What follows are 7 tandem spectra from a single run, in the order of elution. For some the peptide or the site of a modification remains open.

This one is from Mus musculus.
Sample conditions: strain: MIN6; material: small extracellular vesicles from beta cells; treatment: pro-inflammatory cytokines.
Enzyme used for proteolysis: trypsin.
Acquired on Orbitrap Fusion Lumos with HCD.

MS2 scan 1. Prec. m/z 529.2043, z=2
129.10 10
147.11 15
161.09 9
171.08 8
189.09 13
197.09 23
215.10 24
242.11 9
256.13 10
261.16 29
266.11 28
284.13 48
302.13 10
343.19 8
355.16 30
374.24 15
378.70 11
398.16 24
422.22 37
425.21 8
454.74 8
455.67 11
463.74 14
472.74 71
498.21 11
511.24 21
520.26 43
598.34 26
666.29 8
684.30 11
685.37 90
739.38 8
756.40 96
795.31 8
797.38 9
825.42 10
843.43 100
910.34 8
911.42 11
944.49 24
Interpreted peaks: 498.21 y3 +YC(cam)R, 795.31 y5 +C(cam)H, 398.16 y5++, 910.34 y6 +D, 455.67 y6++
Top candidate: FDC(cam)HYC(cam)R, probability 90%
Formula: C44H60N14O13S2
Calculated monoisotopic mass: 1056.3906 Da
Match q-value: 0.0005
Measured neutral mass: 1056.394 Da

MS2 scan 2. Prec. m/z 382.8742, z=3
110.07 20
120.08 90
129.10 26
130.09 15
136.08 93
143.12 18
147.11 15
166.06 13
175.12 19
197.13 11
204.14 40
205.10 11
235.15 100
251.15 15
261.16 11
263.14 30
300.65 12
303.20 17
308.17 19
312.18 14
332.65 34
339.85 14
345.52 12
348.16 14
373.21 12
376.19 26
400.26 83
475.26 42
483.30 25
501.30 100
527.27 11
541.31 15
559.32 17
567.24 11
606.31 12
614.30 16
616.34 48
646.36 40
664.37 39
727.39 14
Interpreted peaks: 175.12 y1 +R, 376.19 y3 +NS, 475.26 y4 +V, 606.31 y5 +M, 541.31 b6
Top candidate: KNGAGLMVNSR, probability 90%
Formula: C46H83N17O15S
Calculated monoisotopic mass: 1145.5975 Da
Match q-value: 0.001
Measured neutral mass: 1145.601 Da
Likely interfering peptide: IHGILSNTHR/3 at m/z 383.22, with 251.15 b2, 308.17 b3, 312.18 y2, 527.27 y4, 614.30 y5, 727.39 y6

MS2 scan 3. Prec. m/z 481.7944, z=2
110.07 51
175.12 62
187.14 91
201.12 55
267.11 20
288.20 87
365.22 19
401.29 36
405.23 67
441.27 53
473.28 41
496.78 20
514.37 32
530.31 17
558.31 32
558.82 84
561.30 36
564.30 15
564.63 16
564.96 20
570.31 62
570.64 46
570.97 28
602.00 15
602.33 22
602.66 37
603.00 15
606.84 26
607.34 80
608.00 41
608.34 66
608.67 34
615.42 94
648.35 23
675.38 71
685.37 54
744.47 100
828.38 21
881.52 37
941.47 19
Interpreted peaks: 175.12 y1 +R, 288.20 y2 +L, 675.38 b5, 473.28 precursor-NH3++
Top candidate: RIYLELR, probability 75%; something unlisted, probability 25%
Measured neutral mass: 961.574 Da

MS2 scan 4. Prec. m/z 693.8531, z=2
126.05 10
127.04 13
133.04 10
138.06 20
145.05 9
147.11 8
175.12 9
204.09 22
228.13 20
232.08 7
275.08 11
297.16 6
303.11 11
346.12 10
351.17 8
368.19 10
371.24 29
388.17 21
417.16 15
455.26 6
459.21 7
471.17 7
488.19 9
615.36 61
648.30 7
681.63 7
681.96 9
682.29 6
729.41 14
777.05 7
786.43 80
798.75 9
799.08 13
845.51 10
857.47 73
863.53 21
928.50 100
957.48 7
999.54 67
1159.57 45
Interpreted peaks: 175.12 y1 +R, 371.24 y3 +PV, 615.36 y5 +PF, 729.41 y6 +N, 786.43 y7 +G, 857.47 y8 +A, 928.50 y9 +A, 999.54 y10 +A, 1159.57 y11 +C(cam), 228.13 b2 +IN, 388.17 b3 +C(cam), 459.21 b4 +A, 232.08 internal C(cam)A, 275.08 internal NC(cam), 303.11 internal C(cam)AA, 346.12 internal NC(cam)A, 417.16 internal NC(cam)AA, 133.04 imm. C(cam)
Top candidate: INC(cam)AAAGNPFPVR, probability 99%
Formula: C60H95N19O17S
Calculated monoisotopic mass: 1385.6874 Da
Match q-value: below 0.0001
Measured neutral mass: 1385.692 Da

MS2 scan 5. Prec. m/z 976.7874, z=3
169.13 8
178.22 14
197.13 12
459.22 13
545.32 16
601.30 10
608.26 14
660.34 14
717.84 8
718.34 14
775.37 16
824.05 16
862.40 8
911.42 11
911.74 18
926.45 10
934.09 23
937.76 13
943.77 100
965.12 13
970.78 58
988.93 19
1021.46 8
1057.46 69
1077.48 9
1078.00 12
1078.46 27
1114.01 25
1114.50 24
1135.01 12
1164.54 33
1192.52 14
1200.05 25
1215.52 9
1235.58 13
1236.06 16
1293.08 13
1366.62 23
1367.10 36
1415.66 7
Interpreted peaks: 545.32 y5, 660.34 y6 +D, 775.37 y7 +D, 1078.46 y10 +GMD, 1215.52 y11 +H, 608.26 y11++, 988.93 y19++, 1057.46 y20++ +H, 1114.01 y21++ +L, 1164.54 y22++ +T, 1200.05 y23++ +A, 1235.58 y24++ +A, 1293.08 y25++ +D, 1366.62 y26++ +F, 943.77 y27+++ +P, 197.13 b2 +VP, 459.22 b4 +FD, 601.30 b6 +AA, 1077.48 b21++, 1135.01 b22++ +D, 1192.52 b23++ +D, 169.13 a2, 970.78 precursor-H2O+++
Top candidate: VPFDAATLHTSTAMAAQHGMDDDGRGQK, probability 90%
Formula: C121H190N38O43S2
Calculated monoisotopic mass: 2927.3290 Da
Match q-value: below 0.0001
Measured neutral mass: 2927.340 Da

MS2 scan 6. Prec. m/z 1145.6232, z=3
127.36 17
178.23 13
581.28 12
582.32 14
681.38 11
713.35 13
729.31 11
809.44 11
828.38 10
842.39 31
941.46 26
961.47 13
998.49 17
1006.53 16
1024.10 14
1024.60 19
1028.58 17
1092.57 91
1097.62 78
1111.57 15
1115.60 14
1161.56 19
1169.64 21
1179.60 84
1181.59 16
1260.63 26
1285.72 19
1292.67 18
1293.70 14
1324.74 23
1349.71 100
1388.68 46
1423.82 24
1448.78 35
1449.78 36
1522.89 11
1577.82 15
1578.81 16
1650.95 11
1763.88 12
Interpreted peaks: 1097.62 y9, 1324.74 y11 +NL, 1423.82 y12 +V, 1522.89 y13 +V, 1650.95 y14 +Q, 1024.10 y18++, 961.47 b8, 1161.56 b10 +AE, 581.28 b10++, 1260.63 b11 +V, 1388.68 b12 +Q, 1006.53 b18++, 1169.64 b21++ +VNL, 1024.60 y18++ iso1
Top candidate: RETWTTSVAEVQPSVLQVVNLPLVERPVC(cam)K, probability 90%
Formula: C152H252N42O46S
Calculated monoisotopic mass: 3433.8392 Da
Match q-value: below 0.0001
Measured neutral mass: 3433.848 Da
Likely interfering peptide: IVEGQDAEVGLSPWQVM(ox)LFR/2 at m/z 1145.58, with 681.38 y5, 713.35 b7, 809.44 y6, 842.39 b8, 941.46 b9, 1092.57 y8, 1111.57 b11, 1179.60 y9, 1349.71 y11, 1448.78 y12, 1577.82 y13, 1763.88 y15

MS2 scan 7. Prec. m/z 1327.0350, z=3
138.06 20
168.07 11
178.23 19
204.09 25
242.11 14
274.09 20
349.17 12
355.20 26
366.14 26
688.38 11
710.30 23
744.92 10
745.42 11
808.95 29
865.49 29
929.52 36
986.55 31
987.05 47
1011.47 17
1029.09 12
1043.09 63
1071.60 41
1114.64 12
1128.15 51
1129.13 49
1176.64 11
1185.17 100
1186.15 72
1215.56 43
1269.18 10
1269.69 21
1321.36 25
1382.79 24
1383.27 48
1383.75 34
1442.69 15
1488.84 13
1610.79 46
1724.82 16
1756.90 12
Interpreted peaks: 349.17 y3 +SDK, 710.30 y6 +TME, 1011.47 y9 +STL, 1215.56 y11 +GF, 1442.69 y13 +NI, 1610.79 y15 +PA, 1724.82 y16 +N, 242.11 b2 +(ac)-AQ, 355.20 b3 +I, 688.38 b11++, 1488.84 b12 +L, 744.92 b12++, 808.95 b13++ +Q, 865.49 b14++ +L, 929.52 b15++ +Q, 986.55 b16++ +N, 1043.09 b17++ +L, 1071.60 b18++ +G, 1128.15 b19++ +I, 1185.17 b20++ +N, 1382.79 b24++, 1176.64 b20-NH3++, 1321.36 precursor-NH3+++, 745.42 b12++ iso1, 987.05 b16++ iso1
Top candidate: (ac)-AQILPIRFQEHLQLQNLGINPANIGFSTLTMESDK, probability 99%
Formula: C177H284N48O54S
Calculated monoisotopic mass: 3978.0673 Da
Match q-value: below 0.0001
Measured neutral mass: 3978.083 Da